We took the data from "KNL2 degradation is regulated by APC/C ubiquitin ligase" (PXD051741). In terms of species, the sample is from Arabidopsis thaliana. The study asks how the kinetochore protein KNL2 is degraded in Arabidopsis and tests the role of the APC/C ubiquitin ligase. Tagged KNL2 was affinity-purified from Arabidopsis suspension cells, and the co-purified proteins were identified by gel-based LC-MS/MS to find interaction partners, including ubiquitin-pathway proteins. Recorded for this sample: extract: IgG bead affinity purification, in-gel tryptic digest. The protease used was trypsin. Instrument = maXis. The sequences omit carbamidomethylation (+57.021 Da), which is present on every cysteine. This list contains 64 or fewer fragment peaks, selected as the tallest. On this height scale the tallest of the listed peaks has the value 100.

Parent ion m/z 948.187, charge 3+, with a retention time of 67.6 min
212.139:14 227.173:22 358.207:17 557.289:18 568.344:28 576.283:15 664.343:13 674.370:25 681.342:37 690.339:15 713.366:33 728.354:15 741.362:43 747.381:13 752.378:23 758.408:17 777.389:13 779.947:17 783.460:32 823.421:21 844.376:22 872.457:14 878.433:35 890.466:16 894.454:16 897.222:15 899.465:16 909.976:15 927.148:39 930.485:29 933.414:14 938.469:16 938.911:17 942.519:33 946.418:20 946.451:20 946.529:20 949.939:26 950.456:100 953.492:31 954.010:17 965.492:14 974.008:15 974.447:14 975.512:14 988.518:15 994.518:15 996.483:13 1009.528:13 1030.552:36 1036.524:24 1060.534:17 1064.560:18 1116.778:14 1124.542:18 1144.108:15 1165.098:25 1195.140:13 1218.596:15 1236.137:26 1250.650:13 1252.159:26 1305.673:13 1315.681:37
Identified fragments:
y7: 681.34
y8 +A: 752.38
y9 +A: 823.42
y10 +A: 894.45
y11 +A: 965.49
y12 +A: 1036.52
y22^2+: 909.98
y23^2+ +Q: 974.01
y24^2+ +L: 1030.55
y26^2+ +NL: 1144.11
y28^2+ +DT: 1252.16
b2 +II: 227.17
b7: 783.46
prec-NH3^3+: 942.52
Peptide call: IIIDTNLLQATAGIGVAAAAAAAAPGGSAHR
Estimated confidence: 90%
Not ruled out: none in contention
PTMs: none
Elemental formula: C123H208N38O39
Theoretical neutral mass: 2841.5461 Da
Explained intensity: 24%
Bond coverage: 12 of 30
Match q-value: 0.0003
Measured neutral mass: 2841.539 Da
Order not shown by the fragments: D4-T5, N6-L7, A10-A19, P25-R31